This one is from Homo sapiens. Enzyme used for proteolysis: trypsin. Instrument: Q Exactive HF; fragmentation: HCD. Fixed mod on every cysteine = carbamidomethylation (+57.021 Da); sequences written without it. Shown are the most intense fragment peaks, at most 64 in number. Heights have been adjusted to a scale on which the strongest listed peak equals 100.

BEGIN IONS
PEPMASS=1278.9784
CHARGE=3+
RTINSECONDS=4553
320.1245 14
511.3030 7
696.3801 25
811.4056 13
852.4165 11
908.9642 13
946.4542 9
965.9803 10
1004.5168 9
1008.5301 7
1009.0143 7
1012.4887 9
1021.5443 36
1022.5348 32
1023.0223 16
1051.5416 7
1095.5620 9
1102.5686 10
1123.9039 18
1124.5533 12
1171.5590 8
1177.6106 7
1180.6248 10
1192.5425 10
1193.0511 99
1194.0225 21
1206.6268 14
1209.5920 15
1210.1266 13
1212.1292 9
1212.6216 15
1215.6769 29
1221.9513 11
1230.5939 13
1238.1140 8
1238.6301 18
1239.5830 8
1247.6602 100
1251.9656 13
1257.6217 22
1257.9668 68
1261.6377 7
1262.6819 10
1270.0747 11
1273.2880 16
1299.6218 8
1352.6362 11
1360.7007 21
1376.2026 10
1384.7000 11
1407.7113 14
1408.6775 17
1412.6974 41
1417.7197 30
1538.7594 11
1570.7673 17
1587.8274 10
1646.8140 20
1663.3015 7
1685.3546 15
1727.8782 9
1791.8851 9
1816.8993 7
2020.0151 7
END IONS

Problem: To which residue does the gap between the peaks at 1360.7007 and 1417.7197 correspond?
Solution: The gap equals 57.0190 and corresponds to glycine (G), which has a residue mass of 57.0215.

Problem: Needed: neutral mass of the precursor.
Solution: 3833.913 Da, obtained as 3 × (m/z − 1.00728).

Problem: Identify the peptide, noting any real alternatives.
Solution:
* GDFFPPERPQQLPHGLGGIGM(+15.99)GLGPGGQPIDANHLNK, confident

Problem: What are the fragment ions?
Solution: 511.3030 y4+; 696.3801 y6+; 811.4056 y7+; 1021.5443 y9+; 1206.6268 y11+; 1360.7007 y13+; 1417.7197 y14+; 1587.8274 y16+; 1791.8851 y18+; 1212.1292 y25++; 320.1245 b3+; 946.4542 b8+; 1171.5590 b10+; 1299.6218 b11+; 1412.6974 b12+; 1646.8140 b14+; 852.4165 b15++; 1816.8993 b16+; 908.9642 b16++; 965.9803 b18++; 1022.5348 b19++; 1124.5533 b21++; 1209.5920 b23++; 1238.1140 b24++; 1407.7113 b28++; 1004.5168 y9-NH3+; 1727.8782 y18-CH4SO+; 1384.7000 a12+; 1273.2880 precursor-NH3+++; 1212.6216 y25++ M+1